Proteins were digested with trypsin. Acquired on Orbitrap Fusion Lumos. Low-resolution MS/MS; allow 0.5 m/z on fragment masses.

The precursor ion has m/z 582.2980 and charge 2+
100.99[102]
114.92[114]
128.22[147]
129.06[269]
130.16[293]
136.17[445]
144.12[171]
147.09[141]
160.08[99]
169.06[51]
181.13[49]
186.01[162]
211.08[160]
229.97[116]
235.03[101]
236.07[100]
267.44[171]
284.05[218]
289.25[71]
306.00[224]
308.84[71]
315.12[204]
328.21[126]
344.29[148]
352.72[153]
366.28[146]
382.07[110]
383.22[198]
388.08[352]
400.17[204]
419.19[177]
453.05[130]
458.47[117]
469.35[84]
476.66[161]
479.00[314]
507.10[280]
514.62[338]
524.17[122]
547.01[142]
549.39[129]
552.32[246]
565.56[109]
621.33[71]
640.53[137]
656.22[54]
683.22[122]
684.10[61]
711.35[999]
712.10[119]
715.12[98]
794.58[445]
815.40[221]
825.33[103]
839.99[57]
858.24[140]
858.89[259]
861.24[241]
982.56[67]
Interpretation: AAYM(ox)ADHLKK
Reliability: 98%
Modifications: oxidation on M4
Mass error: +0.8 ppm
Bonds covered: 5 of 9
Precursor neutral mass: 1162.581 Da
Residues whose order the peaks leave open: A1-Y3, D6-H7, L8-K9
Annotated peaks:
- 711.35: y6
- 136.17: immonium Y
- 388.08: y3
- 129.06: y1-18
- 306.00: b3
- 147.09: y1
- 858.24: y7
- 640.53: y5
- 453.05: b4
- 524.17: b5
- 114.92: a2
- 621.33: b6-18